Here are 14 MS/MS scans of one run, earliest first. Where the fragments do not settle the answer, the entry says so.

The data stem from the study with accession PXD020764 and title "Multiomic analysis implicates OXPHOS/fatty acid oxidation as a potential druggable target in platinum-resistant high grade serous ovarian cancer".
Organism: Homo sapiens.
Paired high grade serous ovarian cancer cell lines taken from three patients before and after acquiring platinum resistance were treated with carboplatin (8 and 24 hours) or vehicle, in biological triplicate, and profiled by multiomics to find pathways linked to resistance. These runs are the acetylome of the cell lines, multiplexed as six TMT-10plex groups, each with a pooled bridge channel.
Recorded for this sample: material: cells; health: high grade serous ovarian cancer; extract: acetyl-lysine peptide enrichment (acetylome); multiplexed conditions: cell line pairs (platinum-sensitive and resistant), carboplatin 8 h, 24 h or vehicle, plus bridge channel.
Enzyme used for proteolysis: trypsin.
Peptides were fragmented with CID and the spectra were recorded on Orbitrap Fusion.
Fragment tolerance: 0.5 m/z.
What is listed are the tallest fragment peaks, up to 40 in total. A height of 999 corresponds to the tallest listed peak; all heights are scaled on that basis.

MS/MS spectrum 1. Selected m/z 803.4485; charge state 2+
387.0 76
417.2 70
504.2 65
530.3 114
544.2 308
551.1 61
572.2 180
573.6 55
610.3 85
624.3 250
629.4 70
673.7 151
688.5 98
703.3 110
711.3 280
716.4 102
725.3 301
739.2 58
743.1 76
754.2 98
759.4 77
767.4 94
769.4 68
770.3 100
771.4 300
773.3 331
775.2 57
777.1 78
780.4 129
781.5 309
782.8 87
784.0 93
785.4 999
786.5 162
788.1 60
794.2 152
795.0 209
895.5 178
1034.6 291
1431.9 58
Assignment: [+229.1629]-EGRPPEPTPAK[+42.0106]R (90%)
Calculated mass: 1604.8837 Da | Protein match: Serine/arginine repetitive matrix protein 2 (SRRM2, Q9UQ35) | Precursor neutral mass: 1604.882 Da
Peak annotations:
* 544.2 = a3
* 1034.6 = y9
* 711.3 = y6
* 624.3 = y11(2+)
* 572.2 = b3
* 895.5 = b6
* 794.2 = p-18(2+)
* 716.4 = b11(2+)
* 1431.9 = b11

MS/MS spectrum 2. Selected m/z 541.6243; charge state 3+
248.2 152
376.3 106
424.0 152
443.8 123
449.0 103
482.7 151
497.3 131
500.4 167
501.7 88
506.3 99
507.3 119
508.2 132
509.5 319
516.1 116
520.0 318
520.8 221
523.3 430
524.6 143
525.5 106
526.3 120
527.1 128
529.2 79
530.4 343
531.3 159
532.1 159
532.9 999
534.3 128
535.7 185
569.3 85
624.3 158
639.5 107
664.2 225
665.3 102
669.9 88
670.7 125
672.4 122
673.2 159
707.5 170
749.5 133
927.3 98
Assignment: [+229.1629]-AHGELHEQFK[+42.0106]R (60%)
Precursor neutral mass: 1621.851 Da
Peak annotations:
* 535.7 = p-18(3+)
* 500.4 = y7(2+)
* 624.3 = b4
* 248.2 = b3(2+)
* 749.5 = y5
* 443.8 = y6(2+)

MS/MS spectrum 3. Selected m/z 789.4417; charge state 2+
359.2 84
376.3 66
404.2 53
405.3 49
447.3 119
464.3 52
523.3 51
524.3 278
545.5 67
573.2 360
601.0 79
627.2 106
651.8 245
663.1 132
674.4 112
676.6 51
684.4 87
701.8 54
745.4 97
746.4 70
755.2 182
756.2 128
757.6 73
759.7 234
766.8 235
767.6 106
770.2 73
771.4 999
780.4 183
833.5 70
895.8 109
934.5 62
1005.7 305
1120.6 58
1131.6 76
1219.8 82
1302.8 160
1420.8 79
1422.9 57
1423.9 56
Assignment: [+229.1629]-EVDATSK[+42.0106]EAK[+229.1629] (99%)
Calculated mass: 1576.8714 Da | Protein match: Craniofacial development protein 1 (CFDP1, Q9UEE9) | Precursor neutral mass: 1576.869 Da
Peak annotations:
* 573.2 = b3
* 1005.7 = y7
* 780.4 = p-18(2+)
* 447.3 = y2
* 745.4 = b5
* 359.2 = b1
* 1219.8 = y9
* 1131.6 = b8
* 833.5 = y5
* 545.5 = a3
* 376.3 = y1
* 934.5 = y6
* 1120.6 = y8

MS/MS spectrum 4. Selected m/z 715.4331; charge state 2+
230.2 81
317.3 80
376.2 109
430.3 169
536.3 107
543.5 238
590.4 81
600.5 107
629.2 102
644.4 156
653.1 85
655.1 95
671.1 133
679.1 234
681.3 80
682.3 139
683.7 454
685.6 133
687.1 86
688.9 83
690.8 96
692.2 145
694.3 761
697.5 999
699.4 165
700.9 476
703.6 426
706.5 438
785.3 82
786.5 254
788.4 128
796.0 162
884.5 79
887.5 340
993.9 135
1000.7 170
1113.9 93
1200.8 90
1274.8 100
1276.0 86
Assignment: [+229.1629]-SLITGPSK[+42.0106]LSR (90%)
Calculated mass: 1428.8503 Da | Protein match: Nuclear receptor corepressor 1 (NCOR1, O75376) | Precursor neutral mass: 1428.852 Da
Peak annotations:
* 706.5 = p-18(2+)
* 887.5 = y8
* 786.5 = y7
* 543.5 = b3
* 1000.7 = y9
* 430.3 = b2
* 644.4 = b4
* 317.3 = b1

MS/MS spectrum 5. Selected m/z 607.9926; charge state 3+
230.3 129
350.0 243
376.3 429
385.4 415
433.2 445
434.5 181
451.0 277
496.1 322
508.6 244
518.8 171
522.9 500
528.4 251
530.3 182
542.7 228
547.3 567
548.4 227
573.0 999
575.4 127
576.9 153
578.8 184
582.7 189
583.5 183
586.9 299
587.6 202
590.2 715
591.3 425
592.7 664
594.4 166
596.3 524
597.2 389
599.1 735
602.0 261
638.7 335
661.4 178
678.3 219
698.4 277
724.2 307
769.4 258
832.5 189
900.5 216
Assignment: [+229.1629]-GAAVK[+42.0106]AMDEMNGK[+229.1629] (99%)
Calculated mass: 1820.9530 Da | Protein match: Heterogeneous nuclear ribonucleoprotein R (HNRNPR, O43390) | Precursor neutral mass: 1820.956 Da
Peak annotations:
* 573.0 = b9(2+)
* 547.3 = y3
* 433.2 = y2
* 376.3 = y1
* 385.4 = b6(2+)
* 638.7 = b10(2+)
* 724.2 = b12(2+)
* 698.4 = b5
* 451.0 = b7(2+)
* 602.0 = p-18(3+)
* 769.4 = b6
* 528.4 = b4
* 508.6 = b8(2+)
* 350.0 = b5(2+)
* 548.4 = y3 M+1
* 678.3 = y4
* 900.5 = b7
* 530.3 = y3-17
* 661.4 = y4-17

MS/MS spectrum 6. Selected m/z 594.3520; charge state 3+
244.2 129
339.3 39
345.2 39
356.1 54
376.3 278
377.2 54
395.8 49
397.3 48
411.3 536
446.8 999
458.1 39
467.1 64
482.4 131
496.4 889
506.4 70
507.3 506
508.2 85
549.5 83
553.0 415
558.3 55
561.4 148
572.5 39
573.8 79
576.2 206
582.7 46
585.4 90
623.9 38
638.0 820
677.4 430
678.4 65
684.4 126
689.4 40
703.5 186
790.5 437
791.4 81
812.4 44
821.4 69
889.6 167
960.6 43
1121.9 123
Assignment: [+229.1629]-DLPEHAVLK[+42.0106]MK[+229.1629] (99%)
Calculated mass: 1780.0323 Da | Protein match: Heterogeneous nuclear ribonucleoprotein U (HNRNPU, Q00839) | Precursor neutral mass: 1780.034 Da
Peak annotations:
* 446.8 = b6(2+)
* 496.4 = b7(2+)
* 638.0 = b9(2+)
* 411.3 = b5(2+)
* 507.3 = y2
* 790.5 = y4
* 677.4 = y3
* 553.0 = b8(2+)
* 376.3 = y1
* 703.5 = b10(2+)
* 889.6 = y5
* 684.4 = b4
* 508.2 = y2 M+1
* 549.5 = y7(2+)
* 791.4 = y4 M+1
* 821.4 = b5
* 678.4 = y3 M+1
* 377.2 = y1 M+1
* 395.8 = y4(2+)
* 960.6 = y6
* 345.2 = b1
* 458.1 = b2
* 339.3 = y3(2+)

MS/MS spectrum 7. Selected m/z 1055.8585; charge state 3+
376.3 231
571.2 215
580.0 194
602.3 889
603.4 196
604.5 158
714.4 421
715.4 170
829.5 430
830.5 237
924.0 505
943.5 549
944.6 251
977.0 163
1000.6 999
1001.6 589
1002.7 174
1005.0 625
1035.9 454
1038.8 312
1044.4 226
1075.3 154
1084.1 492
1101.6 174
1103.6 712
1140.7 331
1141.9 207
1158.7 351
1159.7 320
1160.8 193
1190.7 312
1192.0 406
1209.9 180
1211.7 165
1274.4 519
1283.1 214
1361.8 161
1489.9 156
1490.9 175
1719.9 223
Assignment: [+229.1629]-ASGK[+42.0106]VDPTYGLESSC[+57.0215]IAGTGPDEPEK[+229.1629] (90%)
Calculated mass: 3164.5589 Da | Protein match: SWI/SNF complex subunit SMARCC1 (SMARCC1, Q92922) | Precursor neutral mass: 3164.554 Da
Peak annotations:
* 1000.6 = y7
* 602.3 = y3
* 1001.6 = y7 M+1
* 943.5 = y6
* 829.5 = b6
* 714.4 = b5
* 1158.7 = y9
* 1159.7 = y9 M+1
* 1190.7 = b9
* 944.6 = y6 M+1
* 830.5 = b6 M+1
* 376.3 = y1
* 1283.1 = b23(2+)
* 603.4 = y3 M+1
* 580.0 = y9(2+)
* 1490.9 = b12 M+1
* 1101.6 = y8
* 715.4 = b5 M+1
* 1211.7 = y10-18
* 1489.9 = b12

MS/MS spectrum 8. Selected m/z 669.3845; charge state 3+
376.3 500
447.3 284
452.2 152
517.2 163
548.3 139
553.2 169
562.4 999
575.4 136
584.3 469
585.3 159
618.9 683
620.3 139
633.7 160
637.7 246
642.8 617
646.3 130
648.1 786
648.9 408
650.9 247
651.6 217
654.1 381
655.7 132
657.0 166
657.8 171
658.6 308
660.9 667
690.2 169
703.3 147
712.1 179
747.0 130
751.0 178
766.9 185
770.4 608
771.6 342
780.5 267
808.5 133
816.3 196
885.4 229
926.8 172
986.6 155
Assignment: [+229.1629]-NIWLETHIWHAK[+229.1629] (99%)
Calculated mass: 2005.1303 Da | Protein match: Ribonucleases P/MRP protein subunit POP1 (POP1, Q99575) | Precursor neutral mass: 2005.132 Da
Peak annotations:
* 562.4 = b7(2+)
* 618.9 = b8(2+)
* 770.4 = y4
* 376.3 = y1
* 584.3 = y3
* 771.6 = y4 M+1
* 447.3 = y2
* 780.5 = b10(2+)
* 885.4 = b5
* 712.1 = b9(2+)
* 585.3 = y3 M+1
* 986.6 = b6

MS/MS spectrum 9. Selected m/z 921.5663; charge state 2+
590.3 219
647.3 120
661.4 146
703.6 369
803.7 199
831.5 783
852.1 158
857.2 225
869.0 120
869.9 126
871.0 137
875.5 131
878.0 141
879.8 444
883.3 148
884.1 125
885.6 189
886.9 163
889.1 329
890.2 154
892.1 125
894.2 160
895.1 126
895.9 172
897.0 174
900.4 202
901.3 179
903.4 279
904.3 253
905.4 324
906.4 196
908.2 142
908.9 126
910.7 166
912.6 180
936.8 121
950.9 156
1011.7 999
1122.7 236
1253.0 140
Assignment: [+229.1629]-FNVIQPGPIK[+42.0106]TK[+229.1629] (90%)
Calculated mass: 1841.1181 Da | Protein match: 2,4-dienoyl-CoA reductase [(3E)-enoyl-CoA-producing], mitochondrial (DECR1, Q16698) | Precursor neutral mass: 1841.118 Da
Peak annotations:
* 1011.7 = y7
* 831.5 = b5
* 703.6 = b4
* 590.3 = b3
* 912.6 = p-18(2+)
* 910.7 = b6-18
* 1253.0 = y9
* 647.3 = y3

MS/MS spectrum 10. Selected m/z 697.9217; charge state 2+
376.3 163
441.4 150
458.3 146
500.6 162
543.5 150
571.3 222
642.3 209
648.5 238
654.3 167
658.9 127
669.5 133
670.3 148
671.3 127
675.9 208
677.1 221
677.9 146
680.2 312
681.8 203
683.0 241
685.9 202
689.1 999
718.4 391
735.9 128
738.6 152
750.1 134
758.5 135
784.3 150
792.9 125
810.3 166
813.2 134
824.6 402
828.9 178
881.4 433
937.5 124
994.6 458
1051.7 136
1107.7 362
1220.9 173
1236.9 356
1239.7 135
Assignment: [+229.1629]-NNIFYILLR (99%)
Calculated mass: 1393.8285 Da | Protein match: DNA-directed RNA polymerase III subunit RPC1 (POLR3A, O14802) | Precursor neutral mass: 1393.829 Da
Peak annotations:
* 689.1 = p-18(2+)
* 994.6 = b6
* 881.4 = b5
* 824.6 = y6
* 718.4 = b4
* 1107.7 = b7
* 571.3 = b3
* 441.4 = b2-17
* 458.3 = b2
* 1051.7 = y8
* 937.5 = y7

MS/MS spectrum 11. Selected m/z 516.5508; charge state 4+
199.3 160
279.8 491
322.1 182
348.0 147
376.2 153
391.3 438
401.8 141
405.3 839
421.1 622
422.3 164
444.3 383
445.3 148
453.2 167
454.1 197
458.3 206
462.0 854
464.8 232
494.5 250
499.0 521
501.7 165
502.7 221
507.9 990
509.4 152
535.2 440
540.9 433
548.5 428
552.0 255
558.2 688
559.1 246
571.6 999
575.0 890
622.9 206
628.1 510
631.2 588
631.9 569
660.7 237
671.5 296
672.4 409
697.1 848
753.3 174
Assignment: [+229.1629]-VDNNHLLLLMIHVFR (99%)
Calculated mass: 2062.1713 Da | Protein match: Pleckstrin homology domain-containing family M member 2 (PLEKHM2, Q8IWE5) | Precursor neutral mass: 2062.174 Da
Peak annotations:
* 571.6 = y9(2+)
* 575.0 = b8(2+)
* 462.0 = b6(2+)
* 697.1 = b10(2+)
* 405.3 = b5(2+)
* 558.2 = y4 or b3
* 421.1 = y3
* 631.2 = b9(2+)
* 628.1 = y10(2+)
* 279.8 = y4(2+) or b3(2+)
* 540.9 = y13(3+)
* 548.5 = b12(3+)
* 672.4 = b4
* 444.3 = b2
* 671.5 = y5
* 464.8 = y11(3+)
* 458.3 = y7(2+)
* 322.1 = y2
* 753.3 = y12(2+) or b11(2+)
* 509.4 = b7-18(2+)
* 445.3 = b2 M+1
* 401.8 = y6(2+)

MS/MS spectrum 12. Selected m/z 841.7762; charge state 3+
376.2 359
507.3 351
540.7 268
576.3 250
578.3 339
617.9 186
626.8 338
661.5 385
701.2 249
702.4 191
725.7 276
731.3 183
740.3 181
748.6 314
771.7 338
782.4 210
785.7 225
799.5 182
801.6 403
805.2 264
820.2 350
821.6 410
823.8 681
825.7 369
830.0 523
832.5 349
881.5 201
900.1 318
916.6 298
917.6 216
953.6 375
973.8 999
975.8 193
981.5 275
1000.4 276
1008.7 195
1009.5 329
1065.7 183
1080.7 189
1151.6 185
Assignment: [+229.1629]-AASVFVLYATSC[+57.0215]ANNFAMK[+229.1629] (90%)
Calculated mass: 2522.3067 Da | Protein match: DNA polymerase epsilon subunit 3 (POLE3, Q9NRF9) | Precursor neutral mass: 2522.307 Da
Peak annotations:
* 973.8 = b16(2+)
* 661.5 = b11-18(2+)
* 953.6 = y6
* 376.2 = y1
* 507.3 = y2
* 578.3 = y3
* 626.8 = b10(2+)
* 1009.5 = b17(2+)
* 900.1 = b15(2+)
* 576.3 = b9(2+)
* 785.7 = b13(2+)
* 1080.7 = b8
* 617.9 = b10-18(2+)
* 1151.6 = b9
* 1065.7 = b18-18(2+)

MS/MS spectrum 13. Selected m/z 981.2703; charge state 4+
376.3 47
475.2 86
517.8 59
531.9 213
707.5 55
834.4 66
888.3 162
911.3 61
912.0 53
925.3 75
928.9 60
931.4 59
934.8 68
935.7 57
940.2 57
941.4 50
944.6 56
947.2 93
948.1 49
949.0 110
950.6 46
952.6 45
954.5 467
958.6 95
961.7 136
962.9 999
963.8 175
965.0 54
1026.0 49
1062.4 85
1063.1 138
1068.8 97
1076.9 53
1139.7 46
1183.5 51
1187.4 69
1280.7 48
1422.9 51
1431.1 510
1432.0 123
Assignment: [+229.1629]-NHLIQNIPGFWGQAFQNHPQLASFLNSQEK[+229.1629] (90%)
Calculated mass: 3921.0480 Da | Protein match: Testis-specific Y-encoded-like protein 5 (TSPYL5, Q86VY4) | Precursor neutral mass: 3921.052 Da
Peak annotations:
* 1431.1 = y23(2+)
* 954.5 = y23(3+)
* 531.9 = b7(2+)
* 947.2 = y6
* 475.2 = b6(2+)
* 1062.4 = b7
* 834.4 = y5
* 931.4 = b6-18
* 707.5 = b4
* 948.1 = y6 M+1
* 376.3 = y1

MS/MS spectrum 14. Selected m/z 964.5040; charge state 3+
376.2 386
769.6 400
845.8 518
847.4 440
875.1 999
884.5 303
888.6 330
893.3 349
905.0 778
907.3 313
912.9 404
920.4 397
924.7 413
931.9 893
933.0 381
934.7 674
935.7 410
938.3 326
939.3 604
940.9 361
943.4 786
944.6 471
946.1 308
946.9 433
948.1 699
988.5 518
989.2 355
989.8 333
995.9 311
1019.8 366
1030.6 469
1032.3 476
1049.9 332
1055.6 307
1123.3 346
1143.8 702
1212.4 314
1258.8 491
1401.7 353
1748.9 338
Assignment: [+229.1629]-LSPIENFLPLHYDYLQFAYYR (90%)
Calculated mass: 2890.4897 Da | Protein match: Prolyl 3-hydroxylase 2 (P3H2, Q8IVL5) | Precursor neutral mass: 2890.490 Da
Peak annotations:
* 875.1 = y13(2+)
* 931.9 = y14(2+)
* 1143.8 = b8
* 1030.6 = b7
* 847.4 = y6
* 769.6 = b5
* 1401.7 = y10
* 1748.9 = y13